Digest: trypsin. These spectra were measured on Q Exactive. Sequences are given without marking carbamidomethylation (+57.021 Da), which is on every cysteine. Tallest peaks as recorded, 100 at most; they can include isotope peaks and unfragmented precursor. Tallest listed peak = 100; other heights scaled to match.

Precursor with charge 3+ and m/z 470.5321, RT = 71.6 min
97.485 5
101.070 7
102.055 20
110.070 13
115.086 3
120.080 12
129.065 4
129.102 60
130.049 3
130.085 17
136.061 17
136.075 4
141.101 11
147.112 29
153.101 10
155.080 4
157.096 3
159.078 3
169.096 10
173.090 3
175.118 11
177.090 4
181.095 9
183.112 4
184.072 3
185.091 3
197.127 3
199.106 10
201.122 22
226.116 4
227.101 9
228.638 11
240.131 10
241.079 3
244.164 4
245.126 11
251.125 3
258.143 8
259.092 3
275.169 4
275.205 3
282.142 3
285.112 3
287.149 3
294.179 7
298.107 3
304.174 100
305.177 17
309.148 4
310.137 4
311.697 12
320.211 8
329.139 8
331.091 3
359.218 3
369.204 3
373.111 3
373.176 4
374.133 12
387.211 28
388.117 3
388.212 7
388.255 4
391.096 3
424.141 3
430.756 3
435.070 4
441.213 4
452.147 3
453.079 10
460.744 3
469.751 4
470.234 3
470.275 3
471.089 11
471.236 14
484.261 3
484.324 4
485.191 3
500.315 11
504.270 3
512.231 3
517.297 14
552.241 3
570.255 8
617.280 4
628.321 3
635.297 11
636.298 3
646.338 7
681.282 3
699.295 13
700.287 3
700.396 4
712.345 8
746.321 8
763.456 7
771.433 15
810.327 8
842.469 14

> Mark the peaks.
102.055 Imm-E | 120.080 Imm-F | 129.102 y1-18 | 130.085 y1-17 | 147.112 y1 | 287.149 b2-17 | 294.179 y2 | 304.174 b2 | 305.177 b2 iso1 | 387.211 b3-98 | 388.212 b3-98 iso1 | 441.213 y3 | 484.261 b4-98 | 485.191 b3 | 552.241 y4-18 | 570.255 y4 | 635.297 y5-64 | 636.298 y5-64 iso1 | 681.282 y5-18 | 699.295 y5 | 810.327 y6-18

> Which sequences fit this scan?
* RFT(+79.97)PEEEM(+15.99)FK: 99%